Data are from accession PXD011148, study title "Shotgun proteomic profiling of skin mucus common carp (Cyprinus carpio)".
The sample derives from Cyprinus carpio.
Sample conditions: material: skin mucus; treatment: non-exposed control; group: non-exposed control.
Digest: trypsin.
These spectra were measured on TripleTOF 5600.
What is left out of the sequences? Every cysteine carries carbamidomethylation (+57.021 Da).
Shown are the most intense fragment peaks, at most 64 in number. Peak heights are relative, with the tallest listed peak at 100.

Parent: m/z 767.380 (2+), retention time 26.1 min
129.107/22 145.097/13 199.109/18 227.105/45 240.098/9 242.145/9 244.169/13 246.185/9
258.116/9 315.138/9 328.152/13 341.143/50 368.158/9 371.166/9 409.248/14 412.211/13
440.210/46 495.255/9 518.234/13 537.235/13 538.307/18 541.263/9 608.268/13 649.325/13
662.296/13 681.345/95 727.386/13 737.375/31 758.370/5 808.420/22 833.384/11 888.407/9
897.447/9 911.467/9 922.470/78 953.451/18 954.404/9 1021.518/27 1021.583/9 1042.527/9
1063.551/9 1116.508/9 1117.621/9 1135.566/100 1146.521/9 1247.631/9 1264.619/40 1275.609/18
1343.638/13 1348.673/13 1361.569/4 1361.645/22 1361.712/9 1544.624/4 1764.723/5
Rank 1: ATPENVNAAQEYVK
Reliability: firm, 99%
PTMs: none
Elemental formula: C66H104N18O24
Monoisotopic mass: 1532.7471 Da
Explained intensity: 60%
Bond coverage: 9 of 13
Observed mass: 1532.745 Da
Residues the ladder does not order: A1-T2, A9-E11, V13-K14
Matched peaks: y2 246.19, y3 409.25, y6 737.38, y7 808.42, y8 922.47, y9 1021.52, y10 1135.57, y11 1264.62, y12 1361.65, y12++ 681.35, y5-NH3 649.33, y12-H2O 1343.64, a2 145.10, a3 242.15, prec-H2O++ 758.37, int TP 199.11, int PE 227.11, int TPE 328.15, int PEN 341.14